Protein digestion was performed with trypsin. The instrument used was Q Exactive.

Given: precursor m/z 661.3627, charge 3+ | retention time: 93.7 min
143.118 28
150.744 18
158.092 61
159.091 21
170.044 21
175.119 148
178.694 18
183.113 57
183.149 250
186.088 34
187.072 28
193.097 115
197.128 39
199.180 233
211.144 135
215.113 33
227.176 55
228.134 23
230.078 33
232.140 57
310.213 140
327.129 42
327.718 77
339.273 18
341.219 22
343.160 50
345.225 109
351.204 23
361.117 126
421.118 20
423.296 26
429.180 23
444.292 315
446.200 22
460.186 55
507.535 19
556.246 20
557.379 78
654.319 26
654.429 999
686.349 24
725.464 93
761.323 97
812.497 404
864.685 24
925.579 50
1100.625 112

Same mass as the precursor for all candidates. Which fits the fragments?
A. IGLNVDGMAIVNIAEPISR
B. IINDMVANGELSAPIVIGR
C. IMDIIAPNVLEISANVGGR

B fits best.

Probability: 0.99
Ion assignments:
158.09: y1-NH3
175.12: y1
183.15: int(PI-CO)
186.09: int(AN)
187.07: int(GE)
199.18: a2
211.14: int(PI)
215.11: y2-NH3
227.18: b2
228.13: int(IN)
230.08: int(ND)
232.14: y2
310.21: int(PIV)
327.72: y6++
341.22: b3
343.16: int(IND)
345.23: y3
361.12: int(NDM)
423.30: int(PIVI)
444.29: y4
460.19: int(NDMV)
557.38: y5
654.43: y6
686.35: b6
725.46: y7
812.50: y8
925.58: y9